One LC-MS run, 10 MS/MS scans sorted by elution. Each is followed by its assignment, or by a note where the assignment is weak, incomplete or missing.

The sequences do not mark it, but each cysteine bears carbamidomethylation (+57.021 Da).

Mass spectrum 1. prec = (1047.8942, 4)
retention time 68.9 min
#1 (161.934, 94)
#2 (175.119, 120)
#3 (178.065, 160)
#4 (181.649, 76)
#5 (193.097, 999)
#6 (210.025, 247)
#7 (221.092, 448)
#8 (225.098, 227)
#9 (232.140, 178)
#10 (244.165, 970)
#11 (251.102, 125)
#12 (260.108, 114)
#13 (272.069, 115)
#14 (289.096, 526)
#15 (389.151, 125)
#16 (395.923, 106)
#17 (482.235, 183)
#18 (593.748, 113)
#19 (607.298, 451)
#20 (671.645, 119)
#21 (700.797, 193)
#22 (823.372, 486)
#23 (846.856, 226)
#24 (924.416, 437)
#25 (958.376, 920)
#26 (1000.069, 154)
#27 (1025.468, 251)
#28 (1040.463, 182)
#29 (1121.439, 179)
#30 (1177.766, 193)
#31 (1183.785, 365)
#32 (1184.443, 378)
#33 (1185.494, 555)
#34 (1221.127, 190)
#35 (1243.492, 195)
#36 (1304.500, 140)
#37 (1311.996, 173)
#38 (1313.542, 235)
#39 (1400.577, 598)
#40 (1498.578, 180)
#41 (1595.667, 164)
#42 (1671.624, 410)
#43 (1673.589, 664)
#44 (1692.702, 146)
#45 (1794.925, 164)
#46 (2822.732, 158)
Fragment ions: 175.119 = y1, 232.140 = y2, 607.298 = y5, 823.372 = y7, 924.416 = y8, 1025.468 = y9, 1185.494 = y10, 1313.542 = y11, 1400.577 = y12, 700.797 = y12²⁺, 1692.702 = y14, 846.856 = y14²⁺, 221.092 = b2, 193.097 = a2, 389.151 = int. DCL
Peptide call: GYMCQCDYDCLTHNECCIDYESQCTTSESCKGR at M+1
Conf.: 0.65
Other possibilities: GYMCQCDYDCLTHN(deam)ECCIDYESQCTTSESCKGR (prob. 0.25)
The extra dalton could be deamidation or an isotope peak.
Observed mass: 4187.548 Da (M+1 peak)

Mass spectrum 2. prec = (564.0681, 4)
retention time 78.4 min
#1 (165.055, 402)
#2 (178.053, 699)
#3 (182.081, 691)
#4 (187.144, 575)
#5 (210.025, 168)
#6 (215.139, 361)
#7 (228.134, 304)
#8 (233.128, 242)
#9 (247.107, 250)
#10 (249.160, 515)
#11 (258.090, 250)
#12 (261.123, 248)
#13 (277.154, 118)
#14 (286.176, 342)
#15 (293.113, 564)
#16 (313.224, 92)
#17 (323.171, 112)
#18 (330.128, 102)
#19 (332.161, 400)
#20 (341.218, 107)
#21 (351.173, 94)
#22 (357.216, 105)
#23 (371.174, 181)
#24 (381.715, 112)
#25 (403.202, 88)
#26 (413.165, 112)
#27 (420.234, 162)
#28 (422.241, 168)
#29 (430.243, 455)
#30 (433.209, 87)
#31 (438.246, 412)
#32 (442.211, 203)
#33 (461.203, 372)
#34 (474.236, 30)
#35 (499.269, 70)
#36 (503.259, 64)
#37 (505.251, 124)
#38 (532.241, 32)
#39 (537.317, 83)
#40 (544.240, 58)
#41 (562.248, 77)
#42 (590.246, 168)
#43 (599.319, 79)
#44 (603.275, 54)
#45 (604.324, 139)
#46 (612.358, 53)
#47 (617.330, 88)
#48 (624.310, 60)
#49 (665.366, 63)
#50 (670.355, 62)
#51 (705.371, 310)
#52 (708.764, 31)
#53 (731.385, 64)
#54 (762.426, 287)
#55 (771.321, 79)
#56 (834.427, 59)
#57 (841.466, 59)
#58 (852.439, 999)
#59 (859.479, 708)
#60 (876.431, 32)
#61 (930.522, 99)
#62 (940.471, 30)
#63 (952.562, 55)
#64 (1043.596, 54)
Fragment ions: 438.246 = y4, 537.317 = y5, 665.366 = y6, 762.426 = y7, 381.715 = y7²⁺, 859.479 = y8, 430.243 = y8²⁺, 930.522 = y9, 1043.596 = y10, 228.134 = b3, 341.218 = b4, 952.562 = b9, 420.234 = y4-H2O, 313.224 = a4, 323.171 = int. PPQ, 371.174 = int. IPC, 422.241 = int. PPQV, 442.211 = int. PCLA, 499.269 = int. LCKP
Peptide call: GGILLCKPIPCLAPPQVPHGK at M+1
Conf.: 0.99
Calculated mass: 2251.2333 Da
Intensity explained: 28%
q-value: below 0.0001
Observed mass: 2252.243 Da (M+1 peak)
Order taken from the database: G1-I3, L5-I9, P10-C11, P18-K21

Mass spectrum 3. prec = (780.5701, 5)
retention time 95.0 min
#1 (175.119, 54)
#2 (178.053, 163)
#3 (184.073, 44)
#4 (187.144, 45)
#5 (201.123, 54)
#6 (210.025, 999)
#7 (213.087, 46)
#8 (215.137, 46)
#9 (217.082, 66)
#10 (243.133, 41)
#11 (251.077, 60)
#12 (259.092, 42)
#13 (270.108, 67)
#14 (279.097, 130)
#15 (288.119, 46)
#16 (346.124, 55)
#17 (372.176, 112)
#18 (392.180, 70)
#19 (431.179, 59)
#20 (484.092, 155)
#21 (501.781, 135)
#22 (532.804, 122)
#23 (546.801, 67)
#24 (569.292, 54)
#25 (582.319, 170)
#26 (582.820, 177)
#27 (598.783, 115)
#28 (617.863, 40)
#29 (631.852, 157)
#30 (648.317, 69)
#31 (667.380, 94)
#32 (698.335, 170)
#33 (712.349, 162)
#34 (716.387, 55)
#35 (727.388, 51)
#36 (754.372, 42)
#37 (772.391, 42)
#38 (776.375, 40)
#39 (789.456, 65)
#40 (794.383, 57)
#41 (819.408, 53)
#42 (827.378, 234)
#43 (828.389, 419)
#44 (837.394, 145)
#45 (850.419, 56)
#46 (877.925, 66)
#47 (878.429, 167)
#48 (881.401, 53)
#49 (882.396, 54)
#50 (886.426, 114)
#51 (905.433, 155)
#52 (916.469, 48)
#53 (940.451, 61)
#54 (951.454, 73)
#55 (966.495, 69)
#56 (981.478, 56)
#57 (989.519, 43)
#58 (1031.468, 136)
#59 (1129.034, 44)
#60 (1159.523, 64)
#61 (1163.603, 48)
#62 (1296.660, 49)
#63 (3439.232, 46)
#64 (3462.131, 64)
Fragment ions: 569.292 = y5, 698.335 = y6, 827.378 = y7, 940.451 = y8, 905.433 = b8, 598.783 = b11²⁺, 648.317 = b12²⁺, 712.349 = b13²⁺, 837.394 = b15²⁺, 951.454 = b17²⁺, 201.123 = y2-NH3, 882.396 = y15-NH3²⁺, 828.389 = b15-H2O²⁺, 877.925 = b16-H2O²⁺, 1129.034 = b21-H2O²⁺, 346.124 = int. EES, 372.176 = int. ELE, 878.429 = b16-H2O²⁺ isotope
Peptide call: ASRPFSMQPHGVQYSVEQSGTLYYNELEESYTAK at M+2
Conf.: 0.85
Calculated mass: 3895.7999 Da
Intensity explained: 34%
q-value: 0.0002
Observed mass: 3897.814 Da (M+2 peak)
Order taken from the database: A1-Q8, P9-G11, Y14-S15, V16-E17, Q18-E26, S30-K34

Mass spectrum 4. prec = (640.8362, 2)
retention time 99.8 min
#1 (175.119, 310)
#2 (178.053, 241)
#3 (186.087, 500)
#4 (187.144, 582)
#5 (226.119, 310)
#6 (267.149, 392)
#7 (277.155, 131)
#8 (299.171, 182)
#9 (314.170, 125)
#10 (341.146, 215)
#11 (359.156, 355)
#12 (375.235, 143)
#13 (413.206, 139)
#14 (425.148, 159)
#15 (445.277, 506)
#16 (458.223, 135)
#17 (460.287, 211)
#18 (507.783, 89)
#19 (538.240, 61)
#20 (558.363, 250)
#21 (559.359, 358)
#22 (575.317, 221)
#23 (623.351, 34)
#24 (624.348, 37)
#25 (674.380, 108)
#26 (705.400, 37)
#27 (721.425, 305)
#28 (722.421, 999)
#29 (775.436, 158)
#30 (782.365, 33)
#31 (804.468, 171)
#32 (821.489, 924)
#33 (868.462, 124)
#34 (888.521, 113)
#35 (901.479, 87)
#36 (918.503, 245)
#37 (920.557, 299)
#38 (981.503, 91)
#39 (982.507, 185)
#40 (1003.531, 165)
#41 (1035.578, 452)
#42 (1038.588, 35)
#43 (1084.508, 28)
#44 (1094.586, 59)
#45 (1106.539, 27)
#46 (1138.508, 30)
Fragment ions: 445.277 = y4, 558.363 = y5, 721.425 = y6, 868.462 = y7, 982.507 = y8, 186.087 = b2, 299.171 = b3, 918.503 = y8-CH4SO, 425.148 = int. NM(ox)Y
Peptide call: (carb)-AALNM(ox)YIAQVK
Conf.: 0.85
Calculated mass: 1279.6595 Da
Intensity explained: 24%
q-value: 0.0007
Observed mass: 1279.658 Da
Order taken from the database: A1-A2, A8-K11

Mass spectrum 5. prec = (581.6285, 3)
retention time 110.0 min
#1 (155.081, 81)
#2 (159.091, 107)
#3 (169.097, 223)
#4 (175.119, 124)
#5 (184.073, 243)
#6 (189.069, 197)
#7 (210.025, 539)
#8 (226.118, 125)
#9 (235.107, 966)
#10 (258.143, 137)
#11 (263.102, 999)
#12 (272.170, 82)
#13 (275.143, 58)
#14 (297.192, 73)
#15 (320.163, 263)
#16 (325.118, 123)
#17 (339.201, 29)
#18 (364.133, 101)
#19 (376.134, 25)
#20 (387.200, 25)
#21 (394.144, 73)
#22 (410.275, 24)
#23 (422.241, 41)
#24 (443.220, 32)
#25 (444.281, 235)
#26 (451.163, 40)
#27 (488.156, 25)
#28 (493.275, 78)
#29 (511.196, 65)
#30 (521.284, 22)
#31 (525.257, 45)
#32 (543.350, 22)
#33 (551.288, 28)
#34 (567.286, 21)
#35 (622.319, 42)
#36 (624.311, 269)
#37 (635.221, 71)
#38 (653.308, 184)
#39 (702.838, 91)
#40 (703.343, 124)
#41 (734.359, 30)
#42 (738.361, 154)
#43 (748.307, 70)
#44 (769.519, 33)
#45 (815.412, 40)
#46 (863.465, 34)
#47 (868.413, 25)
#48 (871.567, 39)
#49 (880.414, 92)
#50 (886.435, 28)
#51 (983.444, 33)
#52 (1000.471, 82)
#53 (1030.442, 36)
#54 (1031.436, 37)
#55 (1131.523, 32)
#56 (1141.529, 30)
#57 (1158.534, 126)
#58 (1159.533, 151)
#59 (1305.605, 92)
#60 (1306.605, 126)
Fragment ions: 422.241 = y3, 493.275 = y4, 622.319 = y5, 863.465 = y7, 1000.471 = y8, 1158.534 = y10, 1305.605 = y11, 653.308 = y11²⁺, 702.838 = y12²⁺, 738.361 = y13²⁺, 339.201 = b4, 880.414 = b9, 258.143 = y2-NH3, 983.444 = y8-NH3, 703.343 = y12²⁺ isotope, 1159.533 = y10 isotope, 1306.605 = y11 isotope
Peptide call: LGPAVFSADIQEAFQK plus a sodium ion in place of a proton (+21.982 Da), site not determined
Conf.: 0.90
Observed mass: 1741.864 Da

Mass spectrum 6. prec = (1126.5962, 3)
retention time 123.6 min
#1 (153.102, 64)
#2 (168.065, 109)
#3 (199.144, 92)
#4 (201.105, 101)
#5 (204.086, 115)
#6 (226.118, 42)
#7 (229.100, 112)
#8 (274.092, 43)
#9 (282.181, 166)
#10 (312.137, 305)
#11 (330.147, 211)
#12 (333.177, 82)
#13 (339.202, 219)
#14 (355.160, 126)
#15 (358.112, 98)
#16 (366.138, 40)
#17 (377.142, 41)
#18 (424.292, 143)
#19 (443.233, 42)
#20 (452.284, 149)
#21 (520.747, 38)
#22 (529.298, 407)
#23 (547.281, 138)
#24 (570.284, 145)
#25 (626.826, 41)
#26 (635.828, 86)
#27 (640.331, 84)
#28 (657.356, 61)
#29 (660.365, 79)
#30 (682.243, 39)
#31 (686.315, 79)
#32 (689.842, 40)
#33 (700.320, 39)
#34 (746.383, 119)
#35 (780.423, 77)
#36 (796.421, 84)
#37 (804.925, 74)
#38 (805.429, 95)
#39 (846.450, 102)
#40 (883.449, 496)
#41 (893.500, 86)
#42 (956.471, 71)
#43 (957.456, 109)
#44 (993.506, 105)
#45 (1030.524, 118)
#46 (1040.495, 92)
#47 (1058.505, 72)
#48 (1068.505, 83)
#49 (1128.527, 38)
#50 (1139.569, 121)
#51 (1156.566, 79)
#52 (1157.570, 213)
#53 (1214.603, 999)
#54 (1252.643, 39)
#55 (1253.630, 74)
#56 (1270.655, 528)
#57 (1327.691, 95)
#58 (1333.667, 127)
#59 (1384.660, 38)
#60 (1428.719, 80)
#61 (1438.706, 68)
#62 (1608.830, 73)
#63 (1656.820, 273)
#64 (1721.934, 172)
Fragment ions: 333.177 = y3, 529.298 = y5, 657.356 = y6, 883.449 = y8, 1030.524 = y9, 1214.603 = y11, 1327.691 = y12, 1428.719 = y13, 1656.820 = y15, 700.320 = b6, 957.456 = b9, 1058.505 = b10, 1157.570 = b11, 1270.655 = b12, 635.828 = b12²⁺, 1608.830 = b16, 804.925 = b16²⁺, 1721.934 = b17, 640.331 = y6-NH3, 229.100 = b4-H2O²⁺, 1040.495 = b10-H2O, 520.747 = b10-H2O²⁺, 1139.569 = b11-H2O, 570.284 = b11-H2O²⁺, 1252.643 = b12-H2O, 1253.630 = b12-NH3, 626.826 = b12-H2O²⁺, 796.421 = b16-NH3²⁺, 226.118 = int. PQ, 282.181 = int. LPA, 312.137 = int. PMT-H2O, 330.147 = int. PMT, 339.202 = int. PALG, 355.160 = int. PEQ, 443.233 = int. LPMT, 452.284 = int. PALGL, 686.315 = int. PSFPEQ, 805.429 = b16²⁺ isotope
Peptide call: SH(ox)HPPQGTVTVLPALGLPMTLPSFPEQPVGEK
Conf.: 0.10
Other possibilities: SHH(ox)PPQGTVTVLPALGLPMTLPSFPEQPVGEK (prob. 0.10); SHHP(ox)PQGTVTVLPALGLPMTLPSFPEQPVGEK (prob. 0.10); SHHPP(ox)QGTVTVLPALGLPMTLPSFPEQPVGEK (prob. 0.10)
Localization is not certain.
Observed mass: 3376.767 Da

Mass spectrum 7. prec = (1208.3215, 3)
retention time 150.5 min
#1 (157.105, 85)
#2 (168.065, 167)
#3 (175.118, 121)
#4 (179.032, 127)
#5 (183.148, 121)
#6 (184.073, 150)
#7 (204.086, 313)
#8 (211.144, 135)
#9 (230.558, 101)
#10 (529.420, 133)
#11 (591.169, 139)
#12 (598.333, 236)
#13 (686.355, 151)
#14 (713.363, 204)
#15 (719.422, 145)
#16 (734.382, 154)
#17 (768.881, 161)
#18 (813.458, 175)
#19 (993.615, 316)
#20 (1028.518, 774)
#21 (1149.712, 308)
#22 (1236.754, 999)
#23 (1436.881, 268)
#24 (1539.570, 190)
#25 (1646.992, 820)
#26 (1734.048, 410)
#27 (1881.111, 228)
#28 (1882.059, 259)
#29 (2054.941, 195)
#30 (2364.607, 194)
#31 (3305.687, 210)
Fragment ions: 175.118 = y1, 993.615 = y9, 1149.712 = y11, 1236.754 = y12, 1436.881 = y14, 1646.992 = y16, 1734.048 = y17, 1881.111 = y18, 598.333 = b5, 1028.518 = b9, 183.148 = int. PI-CO, 211.144 = int. PI
Peptide call: LYAHLSQSQPM(ox)QN(deam)LLFSPISISGVLTHLLLGAR at M+1
Conf.: 0.50
Other possibilities: LYAHLSQSQPM(ox)QNLLFSPISISGVLTHLLLGAR at M+2 (prob. 0.25); LYAHLSQSQPM(ox)Q(deam)NLLFSPISISGVLTHLLLGAR at M+1 (prob. 0.15)
The extra dalton could be deamidation or an isotope peak.
Observed mass: 3621.943 Da (M+1 peak)

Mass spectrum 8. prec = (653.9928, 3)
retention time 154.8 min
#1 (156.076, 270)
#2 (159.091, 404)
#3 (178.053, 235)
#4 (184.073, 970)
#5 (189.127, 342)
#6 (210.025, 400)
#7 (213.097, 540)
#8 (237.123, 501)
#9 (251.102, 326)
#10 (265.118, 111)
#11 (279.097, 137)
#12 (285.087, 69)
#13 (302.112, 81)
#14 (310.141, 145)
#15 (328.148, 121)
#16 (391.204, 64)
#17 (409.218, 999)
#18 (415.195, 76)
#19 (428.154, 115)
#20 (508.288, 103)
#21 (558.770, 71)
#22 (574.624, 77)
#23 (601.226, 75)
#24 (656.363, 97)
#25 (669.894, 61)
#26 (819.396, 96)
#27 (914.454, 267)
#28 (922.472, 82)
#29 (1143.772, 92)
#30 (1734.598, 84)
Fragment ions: 156.076 = y1, 213.097 = y2, 409.218 = y4, 508.288 = y5, 922.472 = y8, 265.118 = b2, 237.123 = a2, 302.112 = int. WD, 310.141 = int. PET-H2O, 328.148 = int. PET, 415.195 = int. IWD, 159.091 = immonium W
Peptide call: TYFPETWIWDLVPVGH
Conf.: 0.90
Calculated mass: 1958.9567 Da
Intensity explained: 49%
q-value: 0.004
Observed mass: 1958.957 Da
Order taken from the database: T1-Y2, F3-I8, W9-L11, P13-V14

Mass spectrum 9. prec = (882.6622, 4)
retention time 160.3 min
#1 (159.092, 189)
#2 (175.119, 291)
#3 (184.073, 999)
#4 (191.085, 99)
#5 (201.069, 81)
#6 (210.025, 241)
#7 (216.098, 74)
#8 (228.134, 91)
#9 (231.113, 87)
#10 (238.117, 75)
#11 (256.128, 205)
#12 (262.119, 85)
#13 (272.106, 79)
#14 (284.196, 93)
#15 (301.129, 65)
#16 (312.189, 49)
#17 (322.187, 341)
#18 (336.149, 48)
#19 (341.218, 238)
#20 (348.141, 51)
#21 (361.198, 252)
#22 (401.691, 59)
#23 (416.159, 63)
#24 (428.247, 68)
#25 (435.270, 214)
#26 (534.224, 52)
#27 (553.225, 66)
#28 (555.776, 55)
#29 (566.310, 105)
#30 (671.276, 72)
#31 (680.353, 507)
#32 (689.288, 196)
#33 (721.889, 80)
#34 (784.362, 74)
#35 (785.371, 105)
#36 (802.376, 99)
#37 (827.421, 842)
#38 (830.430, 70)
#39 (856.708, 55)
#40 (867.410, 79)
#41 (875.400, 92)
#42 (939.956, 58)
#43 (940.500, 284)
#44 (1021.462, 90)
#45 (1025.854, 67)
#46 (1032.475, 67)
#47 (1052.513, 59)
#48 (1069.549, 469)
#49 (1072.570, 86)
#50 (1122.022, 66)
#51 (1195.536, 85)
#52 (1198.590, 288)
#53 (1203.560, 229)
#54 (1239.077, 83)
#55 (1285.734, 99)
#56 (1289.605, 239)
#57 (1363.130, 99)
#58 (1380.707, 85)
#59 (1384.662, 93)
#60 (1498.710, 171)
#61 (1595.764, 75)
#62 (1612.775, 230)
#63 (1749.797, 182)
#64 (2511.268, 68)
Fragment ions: 175.119 = y1, 322.187 = y2, 435.270 = y3, 566.310 = y4, 680.353 = y5, 827.421 = y6, 940.500 = y7, 1069.549 = y8, 1198.590 = y9, 1384.662 = y10, 1498.710 = y11, 1122.022 = y17²⁺, 1239.077 = y19²⁺, 1363.130 = y21²⁺, 689.288 = b8, 802.376 = b9, 1052.513 = y8-NH3, 201.069 = b2-H2O, 272.106 = b3-H2O, 416.159 = b5-H2O, 671.276 = b8-H2O, 784.362 = b9-H2O, 1032.475 = b11-H2O, 191.085 = a2, 262.119 = a3, 216.098 = int. SAG, 238.117 = int. PSA-H2O, 256.128 = int. PSA, 301.129 = int. YH, 159.092 = immonium W, 785.371 = b9-H2O isotope
Peptide call: MSAGSPSALFTAYTDIYHN(deam)NWEELFNMLFR at M+1
Conf.: 0.45
Other possibilities: MSAGSPSALFTAYTDIYHNNWEELFNMLFR at M+2 (prob. 0.35); MSAGSPSALFTAYTDIYHNN(deam)WEELFNMLFR at M+1 (prob. 0.10)
The extra dalton could be deamidation or an isotope peak.
Observed mass: 3526.620 Da (M+1 peak)

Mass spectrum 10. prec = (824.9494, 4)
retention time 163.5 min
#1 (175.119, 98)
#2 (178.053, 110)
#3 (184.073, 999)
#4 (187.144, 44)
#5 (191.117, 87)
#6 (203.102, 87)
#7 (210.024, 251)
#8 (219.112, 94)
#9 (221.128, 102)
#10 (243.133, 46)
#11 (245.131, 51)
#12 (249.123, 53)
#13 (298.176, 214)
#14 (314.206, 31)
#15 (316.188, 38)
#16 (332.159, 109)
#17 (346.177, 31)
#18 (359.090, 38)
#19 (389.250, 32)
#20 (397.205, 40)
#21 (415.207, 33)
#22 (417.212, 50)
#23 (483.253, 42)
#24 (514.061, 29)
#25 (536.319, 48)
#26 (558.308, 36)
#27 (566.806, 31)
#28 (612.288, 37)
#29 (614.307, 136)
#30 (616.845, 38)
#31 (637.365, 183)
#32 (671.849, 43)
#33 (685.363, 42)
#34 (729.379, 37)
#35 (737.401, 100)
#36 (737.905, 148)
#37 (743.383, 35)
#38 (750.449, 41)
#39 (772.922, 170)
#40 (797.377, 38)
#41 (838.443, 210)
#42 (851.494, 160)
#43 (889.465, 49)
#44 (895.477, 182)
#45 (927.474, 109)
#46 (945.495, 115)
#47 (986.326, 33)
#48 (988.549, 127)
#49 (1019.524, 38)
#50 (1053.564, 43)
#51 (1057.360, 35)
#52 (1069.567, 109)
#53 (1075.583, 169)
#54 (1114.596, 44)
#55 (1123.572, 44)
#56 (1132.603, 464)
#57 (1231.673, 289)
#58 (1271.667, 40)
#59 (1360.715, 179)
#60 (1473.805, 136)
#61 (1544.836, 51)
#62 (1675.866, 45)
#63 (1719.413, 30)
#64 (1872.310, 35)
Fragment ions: 175.119 = y1, 389.250 = y3, 536.319 = y4, 637.365 = y5, 750.449 = y6, 851.494 = y7, 988.549 = y8, 1075.583 = y9, 1132.603 = y10, 566.806 = y10²⁺, 1231.673 = y11, 1360.715 = y12, 1473.805 = y13, 737.401 = y13²⁺, 1544.836 = y14, 772.922 = y14²⁺, 1675.866 = y15, 838.443 = y15²⁺, 1069.567 = y19²⁺, 203.102 = b2, 316.188 = b3, 558.308 = b5, 945.495 = b10, 1114.596 = y10-H2O, 671.849 = y12-H2O²⁺, 298.176 = b3-H2O, 927.474 = b10-H2O, 221.128 = int. TF-CO, 243.133 = int. LE, 245.131 = int. LM, 249.123 = int. TF, 314.206 = int. LVT, 346.177 = int. TLM, 417.212 = int. TLMA, 737.905 = y13²⁺ isotope
Peptide call: TTLLESGSVGLVTFTLMALEVGSHTLTFTLR at M+2
Conf.: 0.99
Calculated mass: 3293.7581 Da
Intensity explained: 58%
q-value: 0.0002
Observed mass: 3295.768 Da (M+2 peak)
Order taken from the database: L4-E5, S6-G10, L11-V12, T13-L16, T29-L30

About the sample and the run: The sample analysed here came from Salmo salar. Atlantic salmon were fed a fishmeal control diet or diets with soybean meal and/or Candida utilis yeast to study distal intestine responses and plasma proteome changes. Plasma from four fish per diet (fishmeal, soybean meal, soybean meal plus 200 g/kg C. utilis, fishmeal plus 200 g/kg C. utilis) was sampled after 30 days of feeding and analysed by label-free proteomics. Conditions of this sample: material: blood plasma. Protease for the digest: trypsin. The mass spectrometer was Q Exactive.